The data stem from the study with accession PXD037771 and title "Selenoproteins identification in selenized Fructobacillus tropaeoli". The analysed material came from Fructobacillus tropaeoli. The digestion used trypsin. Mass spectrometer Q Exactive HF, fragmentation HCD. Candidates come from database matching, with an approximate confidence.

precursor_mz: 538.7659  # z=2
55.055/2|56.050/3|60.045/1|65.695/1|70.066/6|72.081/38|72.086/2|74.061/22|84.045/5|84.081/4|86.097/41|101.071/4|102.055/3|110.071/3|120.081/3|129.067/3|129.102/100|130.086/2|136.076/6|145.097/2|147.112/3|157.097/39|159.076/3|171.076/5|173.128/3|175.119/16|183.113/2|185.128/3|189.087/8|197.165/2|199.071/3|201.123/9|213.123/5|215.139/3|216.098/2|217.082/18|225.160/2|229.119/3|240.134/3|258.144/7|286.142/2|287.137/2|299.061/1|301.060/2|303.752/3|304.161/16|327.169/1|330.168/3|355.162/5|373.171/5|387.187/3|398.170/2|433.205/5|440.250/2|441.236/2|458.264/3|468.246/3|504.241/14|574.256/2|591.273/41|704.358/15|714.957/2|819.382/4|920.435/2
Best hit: GVTDLSAEER
ID confidence: 99%
Error: +2.5 ppm
Bond coverage: 8 of 9
Protein match: DNA-directed RNA polymerase subunit beta (rpoB, A0A3F3HHE0)
Taxon: Fructobacillus tropaeoli
Order not shown by the fragments: G1-V2
Explained peaks: 175.119: y1, 304.161: y2, 433.205: y3, 504.241: y4, 591.273: y5, 704.358: y6, 819.382: y7, 920.435: y8, 157.097: b2, 258.144: b3, 373.171: b4, 287.137: y2-NH3, 240.134: b3-H2O, 355.162: b4-H2O, 468.246: b5-H2O, 129.102: a2, 159.076: int. SA, 173.128: int. VT-CO, 183.113: int. VT-H2O, 189.087: int. TD-CO, 199.071: int. TD-H2O, 201.123: int. VT, 217.082: int. TD, 229.119: int. DL, 330.168: int. TDL, 387.187: int. DLSA, 60.045: S immonium, 72.081: V immonium, 74.061: T immonium, 84.045: E-H2O immonium, 86.097: L/I immonium, 102.055: E immonium